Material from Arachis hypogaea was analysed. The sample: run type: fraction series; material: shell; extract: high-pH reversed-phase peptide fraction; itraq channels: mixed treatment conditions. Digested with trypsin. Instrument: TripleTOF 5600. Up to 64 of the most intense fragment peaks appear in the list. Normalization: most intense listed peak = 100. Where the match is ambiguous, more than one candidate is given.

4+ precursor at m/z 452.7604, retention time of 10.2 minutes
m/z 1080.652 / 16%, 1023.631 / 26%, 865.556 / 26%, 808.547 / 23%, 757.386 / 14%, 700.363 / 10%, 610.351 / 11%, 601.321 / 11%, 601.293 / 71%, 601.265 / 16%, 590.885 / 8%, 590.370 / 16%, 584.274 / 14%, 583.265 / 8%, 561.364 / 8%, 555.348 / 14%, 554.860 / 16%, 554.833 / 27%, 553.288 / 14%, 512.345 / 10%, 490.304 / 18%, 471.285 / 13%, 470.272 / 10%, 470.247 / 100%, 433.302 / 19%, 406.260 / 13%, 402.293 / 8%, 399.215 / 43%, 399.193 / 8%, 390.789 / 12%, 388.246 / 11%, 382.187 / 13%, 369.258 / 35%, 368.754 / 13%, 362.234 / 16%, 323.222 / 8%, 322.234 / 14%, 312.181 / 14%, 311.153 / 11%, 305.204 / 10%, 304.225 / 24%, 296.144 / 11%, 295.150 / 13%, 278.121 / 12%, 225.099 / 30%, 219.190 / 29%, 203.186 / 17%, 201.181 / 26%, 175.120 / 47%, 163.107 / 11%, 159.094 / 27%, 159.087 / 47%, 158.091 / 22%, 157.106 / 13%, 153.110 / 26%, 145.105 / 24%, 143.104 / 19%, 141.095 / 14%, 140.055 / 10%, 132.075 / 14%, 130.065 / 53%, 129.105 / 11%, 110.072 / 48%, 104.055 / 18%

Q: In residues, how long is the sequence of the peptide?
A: Residues: 11.

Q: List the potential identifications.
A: [+304.2054]-K[+304.2054]AGWGVMASHR
Probability: 0.99
Lower-ranked matches: none found

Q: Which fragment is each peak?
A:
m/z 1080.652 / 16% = ?, 1023.631 / 26% = ?, 865.556 / 26% = b3, 808.547 / 23% = b2, 757.386 / 14% = y7, 700.363 / 10% = y6, 610.351 / 11% = ?, 601.321 / 11% = ?, 601.293 / 71% = y5, 601.265 / 16% = ?, 590.885 / 8% = ?, 590.370 / 16% = ?, 584.274 / 14% = y5-NH3, 583.265 / 8% = y5-H2O, 561.364 / 8% = ?, 555.348 / 14% = ?, 554.860 / 16% = ?, 554.833 / 27% = b5^2, 553.288 / 14% = ?, 512.345 / 10% = ?, 490.304 / 18% = ?, 471.285 / 13% = ?, 470.272 / 10% = ?, 470.247 / 100% = y4, 433.302 / 19% = b3^2, 406.260 / 13% = ?, 402.293 / 8% = ?, 399.215 / 43% = y3, 399.193 / 8% = ?, 390.789 / 12% = ?, 388.246 / 11% = ?, 382.187 / 13% = y3-NH3, 369.258 / 35% = b1^2, 368.754 / 13% = ?, 362.234 / 16% = ?, 323.222 / 8% = ?, 322.234 / 14% = ?, 312.181 / 14% = y2, 311.153 / 11% = ?, 305.204 / 10% = ?, 304.225 / 24% = ?, 296.144 / 11% = ?, 295.150 / 13% = y2-NH3, 278.121 / 12% = ?, 225.099 / 30% = int. SH, 219.190 / 29% = ?, 203.186 / 17% = ?, 201.181 / 26% = ?, 175.120 / 47% = y1, 163.107 / 11% = ?, 159.094 / 27% = immonium W, 159.087 / 47% = ?, 158.091 / 22% = y1-NH3, 157.106 / 13% = y1-H2O, 153.110 / 26% = ?, 145.105 / 24% = ?, 143.104 / 19% = ?, 141.095 / 14% = ?, 140.055 / 10% = ?, 132.075 / 14% = ?, 130.065 / 53% = ?, 129.105 / 11% = ?, 110.072 / 48% = immonium H, 104.055 / 18% = immonium M

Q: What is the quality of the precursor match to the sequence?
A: With a calculated m/z of 452.7607, the error comes to -0.6 ppm.